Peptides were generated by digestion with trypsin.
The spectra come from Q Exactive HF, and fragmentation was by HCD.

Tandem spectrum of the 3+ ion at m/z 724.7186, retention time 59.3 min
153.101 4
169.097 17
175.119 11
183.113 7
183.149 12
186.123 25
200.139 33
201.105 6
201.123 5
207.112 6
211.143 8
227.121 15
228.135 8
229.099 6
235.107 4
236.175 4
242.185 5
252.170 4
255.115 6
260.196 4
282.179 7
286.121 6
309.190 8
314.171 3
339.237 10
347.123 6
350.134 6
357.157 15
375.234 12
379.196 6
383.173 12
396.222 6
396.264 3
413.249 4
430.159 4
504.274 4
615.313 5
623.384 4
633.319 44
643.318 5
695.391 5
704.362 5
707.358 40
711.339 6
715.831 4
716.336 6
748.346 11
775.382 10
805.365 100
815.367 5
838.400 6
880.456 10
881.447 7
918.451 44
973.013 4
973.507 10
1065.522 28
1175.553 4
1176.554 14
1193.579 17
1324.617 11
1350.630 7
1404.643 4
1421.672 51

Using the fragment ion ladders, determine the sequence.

Converting the precursor at m/z 724.7186 (3+) to neutral mass gives 2171.134 Da.

y series, read from the C-terminus, starting from water plus a proton (19.018):
y1 175.119: +156.101 = R
y3 375.234: +200.115 = a gap that could be L/I + S, or T + V
y4 504.274: +129.040 = E
y5 633.319: +129.045 = E
y6 748.346: +115.027 = D
y7 805.365: +57.019 = G
y8 918.451: +113.086 = L/I
y9 1065.522: +147.071 = F
y10 1193.579: +128.057 = Q
y11 1324.617: +131.038 = M
y12 1421.672: +97.055 = P
Gap between the last y ion and the whole peptide (MH+): 750.47 = residues not identified by this step

b ions in order from the N-terminus, measured from a proton (1.007):
b2 228.135: +227.128 = a gap that could be A + R, or L/I + N, or Q + V
b3 413.249: +185.114 = K(+57.02)
b5 623.384: +210.135 = a gap that could be L/I + P

b 623.384 plus y 1421.672 differs from the neutral mass plus two protons by 128.09 = K

Partial sequence: {227.128}K(cam){210.135}KPMQFLGDEE{200.115}R. Each L may be isoleucine.

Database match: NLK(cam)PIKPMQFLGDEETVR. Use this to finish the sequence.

- NL: calculated 227.127, observed 227.128
- PI: calculated 210.137, observed 210.135
- TV: calculated 200.116, observed 200.115
Total: 2171.141 Da calculated, 2171.134 Da from the precursor.

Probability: 90%
Peaks accounted for: y1 175.119; y3 375.234; y4 504.274; y5 633.319; y6 748.346; y7 805.365; y8 918.451; y9 1065.522; y10 1193.579; y11 1324.617; y12 1421.672; y12++ 711.339; y13++ 775.382; y15++ 880.456; y16++ 973.013; b2 228.135; b3 413.249; b5 623.384; y5-H2O 615.313; y10-NH3 1176.554; y12-NH3 1404.643; b3-NH3 396.222; a2 200.139; internal TV-H2O 183.113; internal PI-CO 183.149; internal PM-CO 201.105; internal TV 201.123; internal PI 211.143; internal PM 229.099; internal IK 242.185; internal PIK 339.237; internal PMQ 357.157; internal PIKPMQ 695.391